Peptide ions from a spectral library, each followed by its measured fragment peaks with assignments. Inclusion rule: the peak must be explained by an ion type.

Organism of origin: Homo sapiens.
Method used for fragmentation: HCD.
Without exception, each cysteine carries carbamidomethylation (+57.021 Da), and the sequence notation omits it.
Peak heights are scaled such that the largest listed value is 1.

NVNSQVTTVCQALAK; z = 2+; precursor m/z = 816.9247
186.124 1.00 <a2>, 991.526 0.98 <y9>,
214.119 0.95 <b2>, 1090.599 0.70 <y10>,
690.365 0.52 <y6>, 890.476 0.40 <y8>,
218.150 0.40 <y2>, 331.234 0.33 <y3>,
330.142 0.31 <internal NSQ>, 328.163 0.29 <b3>,
1419.731 0.27 <y13>, 642.323 0.25 <b6>,
402.270 0.24 <y4>, 1305.692 0.23 <y12>,
147.113 0.22 <y1>, 202.083 0.13 <internal NS>,
625.288 0.12 <b6-17>, 129.103 0.12 <y1-18>,
415.194 0.12 <b4>, 789.428 0.11 <y7>,
312.128 0.09 <internal NSQ-18>, 429.211 0.08 <internal VNSQ>,
543.247 0.08 <b5>
Estimated probability: 99%

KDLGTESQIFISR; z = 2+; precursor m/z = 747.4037
1137.602 1.00 <y10>, 1365.715 0.82 <y12>,
850.485 0.69 <y7>, 738.903 0.66 <prec-17(2+)>,
738.405 0.65 <prec-18(2+)>, 1250.693 0.55 <y11>,
979.533 0.43 <y8>, 1080.574 0.40 <y9>,
522.310 0.32 <y4>, 175.121 0.31 <y1>,
226.121 0.30 <b2-18>, 357.217 0.28 <b3>,
244.132 0.27 <b2>, 201.125 0.13 <internal IS>,
242.153 0.12 <internal QI>, 262.154 0.11 <y2>,
1119.586 0.11 <b10>, 375.239 0.10 <y3>,
414.235 0.07 <b4>, 120.082 0.06 <imm(F)>
Estimated probability: 99%

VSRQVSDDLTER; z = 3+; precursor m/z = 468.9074
653.321 1.00 <y11(2+)>, 405.208 0.76 <y3>,
887.418 0.47 <b8>, 748.344 0.44 <y6>,
633.318 0.36 <y5>, 518.292 0.34 <y4>,
835.376 0.33 <y7>, 471.265 0.29 <b4>,
570.333 0.22 <b5>, 175.118 0.17 <y1>,
644.315 0.16 <y11-18(2+)>, 443.271 0.14 <a4>,
609.803 0.13 <y10(2+)>, 772.392 0.12 <b7>,
304.161 0.11 <y2>, 159.112 0.09 <a2>,
657.365 0.09 <b6>, 542.338 0.07 <a5>,
285.671 0.06 <b5(2+)>, 817.363 0.06 <y7-18>,
236.137 0.05 <b4(2+)>, 343.208 0.05 <b3>,
203.065 0.05 <internal SD>, 444.213 0.05 <b8(2+)>,
386.701 0.05 <b7(2+)>, 318.092 0.05 <internal SDD>,
329.185 0.05 <b6(2+)>
Estimated probability: 99%